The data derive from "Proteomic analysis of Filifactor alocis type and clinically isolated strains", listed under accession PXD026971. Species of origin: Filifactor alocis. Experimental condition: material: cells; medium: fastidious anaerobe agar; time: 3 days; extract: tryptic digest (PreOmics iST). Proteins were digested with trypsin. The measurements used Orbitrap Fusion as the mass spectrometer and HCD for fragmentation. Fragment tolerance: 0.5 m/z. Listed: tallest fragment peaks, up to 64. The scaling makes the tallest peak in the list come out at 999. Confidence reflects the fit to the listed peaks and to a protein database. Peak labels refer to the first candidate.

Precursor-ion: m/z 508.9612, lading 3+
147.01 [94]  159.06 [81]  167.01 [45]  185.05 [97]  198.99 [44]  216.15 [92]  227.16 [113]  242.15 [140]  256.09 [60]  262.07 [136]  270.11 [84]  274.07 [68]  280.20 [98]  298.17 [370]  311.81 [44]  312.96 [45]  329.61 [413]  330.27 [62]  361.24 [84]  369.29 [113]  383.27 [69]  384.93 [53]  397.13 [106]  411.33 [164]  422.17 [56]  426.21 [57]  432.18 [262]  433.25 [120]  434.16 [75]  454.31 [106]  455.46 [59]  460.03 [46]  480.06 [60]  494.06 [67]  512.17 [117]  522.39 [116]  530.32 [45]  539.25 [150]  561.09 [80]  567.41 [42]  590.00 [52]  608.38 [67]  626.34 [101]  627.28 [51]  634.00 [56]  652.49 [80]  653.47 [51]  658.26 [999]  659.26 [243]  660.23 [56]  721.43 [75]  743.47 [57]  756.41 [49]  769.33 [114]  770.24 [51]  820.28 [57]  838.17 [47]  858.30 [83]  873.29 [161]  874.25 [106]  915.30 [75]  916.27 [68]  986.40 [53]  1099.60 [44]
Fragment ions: 147.01 y1 +K; 262.07 y2 +D; 432.18 y4 +AV; 561.09 y5 +E; 658.26 y6 +P; 329.61 y6 2+; 873.29 y8 +SQ; 986.40 y9 +I; 1099.60 y10 +I; 242.15 b2 +LK; 426.21 b4 +PS; 539.25 b5 +I; 270.11 b5 2+; 652.49 b6 +I; 769.33 y7-NH3; 721.43 b7-H2O; 361.24 y3 or b7-H2O 2+; 659.26 y6 isotope; 770.24 y7-NH3 isotope; 874.25 y8 isotope
Sequence: LKPSIISQPEAVDK - 0.99
Explained intensity: 49%; Source protein: Translation initiation factor IF-2 (infB, D6GRX2); Protein positions: 93-106; Organism: Filifactor alocis; Measured neutral mass: 1523.862 Da; Residues the ladder does not order: L1-K2, P3-S4, S7-Q8, A11-V12